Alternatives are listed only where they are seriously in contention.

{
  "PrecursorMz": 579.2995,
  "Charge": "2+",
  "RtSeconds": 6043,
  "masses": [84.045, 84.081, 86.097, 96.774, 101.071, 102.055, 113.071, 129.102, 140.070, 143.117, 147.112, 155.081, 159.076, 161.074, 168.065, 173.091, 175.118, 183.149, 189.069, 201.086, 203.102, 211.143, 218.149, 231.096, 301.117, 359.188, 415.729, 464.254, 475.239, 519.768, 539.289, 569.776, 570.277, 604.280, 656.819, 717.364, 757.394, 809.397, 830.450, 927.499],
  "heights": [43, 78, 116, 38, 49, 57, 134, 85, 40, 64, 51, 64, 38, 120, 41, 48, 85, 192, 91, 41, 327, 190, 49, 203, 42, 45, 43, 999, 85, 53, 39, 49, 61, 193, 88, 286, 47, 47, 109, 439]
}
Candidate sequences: {"TEPLIEHYR": 0.99}
Mods: none
Chemical formula: C52H80N14O16
Measured neutral mass: 1156.584 Da
What each peak is: 84.045 -> imm(E-H2O) | 86.097 -> imm(L/I) | 102.055 -> imm(E) | 175.118 -> y1+ | 183.149 -> internal PL-CO | 203.102 -> a2+ | 211.143 -> internal PL | 231.096 -> b2+ | 359.188 -> y5++ | 415.729 -> y6++ | 464.254 -> y7++ | 475.239 -> y3+ | 519.768 -> y8-H2O++ | 604.280 -> y4+ | 717.364 -> y5+ | 830.450 -> y6+ | 927.499 -> y7+

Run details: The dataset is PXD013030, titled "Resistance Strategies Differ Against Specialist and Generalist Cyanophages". Conditions of this sample: organism: Synechococcus; treatment: cyanophage infection. Protease for the digest: trypsin. Peptides were fragmented with HCD and the spectra were recorded on Q Exactive.